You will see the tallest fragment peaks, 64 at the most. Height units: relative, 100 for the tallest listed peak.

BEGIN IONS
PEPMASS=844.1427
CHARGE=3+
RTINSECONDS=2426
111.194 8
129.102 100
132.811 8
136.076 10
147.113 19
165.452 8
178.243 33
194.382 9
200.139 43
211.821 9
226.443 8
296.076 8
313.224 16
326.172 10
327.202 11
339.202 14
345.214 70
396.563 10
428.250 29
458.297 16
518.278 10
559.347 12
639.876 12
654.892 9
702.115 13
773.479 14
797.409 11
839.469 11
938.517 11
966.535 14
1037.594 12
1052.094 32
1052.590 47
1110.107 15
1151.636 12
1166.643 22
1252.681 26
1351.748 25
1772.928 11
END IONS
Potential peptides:
* AKIDPLQEGKVVTNTYTLTLPTK | very high, 99%
Explained intensity: 71%
Bond coverage: 12 of 22
Order not shown by the fragments: A1-K2, P5-V11, T15-Y16, T17-L18, P21-T22
Matched peaks: {"y1-H2O": 129.102, "immonium Y": 136.076, "y1": 147.113, "b2": 200.139, "b3": 313.224, "int IDP": 326.172, "y3-H2O": 327.202, "int PLQ": 339.202, "y3": 345.214, "b4": 428.250, "y4": 458.297, "y5": 559.347, "b12++": 639.876, "y7": 773.479, "y17-NH3++": 938.517, "y9": 1037.594, "y19++": 1052.094, "y19++ iso1": 1052.590, "y10": 1151.636, "y11": 1252.681, "y12": 1351.748}

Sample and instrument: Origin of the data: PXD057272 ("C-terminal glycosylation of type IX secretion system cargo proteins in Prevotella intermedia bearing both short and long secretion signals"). Source organism: Prevotella intermedia ATCC 25611 = DSM 20706. Conditions of this sample: strain: ATCC 25611; medium: brain-heart infusion and tryptic soy broth with hemin, vitamin K and cysteine; time: 24 h growth. Protease: trypsin. Note that the instrument was Orbitrap Fusion Lumos.